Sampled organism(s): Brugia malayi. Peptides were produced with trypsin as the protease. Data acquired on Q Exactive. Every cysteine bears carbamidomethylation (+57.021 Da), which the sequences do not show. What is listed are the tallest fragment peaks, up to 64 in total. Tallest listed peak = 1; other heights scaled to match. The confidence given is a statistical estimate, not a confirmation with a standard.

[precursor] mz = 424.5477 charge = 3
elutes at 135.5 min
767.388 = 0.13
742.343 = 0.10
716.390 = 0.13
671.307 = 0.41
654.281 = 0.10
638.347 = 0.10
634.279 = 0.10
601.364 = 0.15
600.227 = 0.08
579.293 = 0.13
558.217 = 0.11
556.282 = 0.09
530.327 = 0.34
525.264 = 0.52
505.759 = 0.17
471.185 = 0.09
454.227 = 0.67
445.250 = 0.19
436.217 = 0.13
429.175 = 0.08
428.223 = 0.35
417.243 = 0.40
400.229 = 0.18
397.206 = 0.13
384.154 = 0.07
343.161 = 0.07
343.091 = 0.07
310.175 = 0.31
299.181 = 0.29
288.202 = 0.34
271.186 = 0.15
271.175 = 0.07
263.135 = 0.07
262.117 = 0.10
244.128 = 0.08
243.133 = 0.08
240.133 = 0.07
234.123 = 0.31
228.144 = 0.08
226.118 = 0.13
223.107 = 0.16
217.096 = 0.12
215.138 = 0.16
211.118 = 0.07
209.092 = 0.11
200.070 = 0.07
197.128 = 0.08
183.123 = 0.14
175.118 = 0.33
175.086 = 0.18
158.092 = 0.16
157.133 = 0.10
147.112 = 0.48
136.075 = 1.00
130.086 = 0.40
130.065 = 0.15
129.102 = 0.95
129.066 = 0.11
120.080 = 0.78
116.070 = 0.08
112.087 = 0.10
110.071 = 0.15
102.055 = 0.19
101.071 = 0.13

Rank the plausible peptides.
NFDKELAGSYK
How sure: high

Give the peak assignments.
[(101.071, "int. AG-CO"), (102.055, "imm(E)"), (120.080, "imm(F)"), (129.066, "int. AG"), (129.102, "y1-H2O"), (130.086, "y1-NH3"), (136.075, "imm(Y)"), (147.112, "y1"), (215.138, "int. EL-CO"), (234.123, "a2"), (243.133, "int. EL"), (244.128, "int. DK"), (262.117, "b2"), (263.135, "y5^2"), (310.175, "y2"), (397.206, "y3"), (436.217, "y4-H2O"), (454.227, "y4"), (505.759, "y9^2"), (525.264, "y5"), (579.293, "y10^2"), (634.279, "b5"), (638.347, "y6"), (767.388, "y7")]
Another precursor seems to contribute: RAAEQDAIELR (3+, m/z 424.56): y1 175.118, b2 228.144, y2 288.202, b3 299.181, y3 417.243, b4 428.223, y4 530.327, b5 556.282, y5 601.364, b6 671.307, y6 716.390, b7 742.343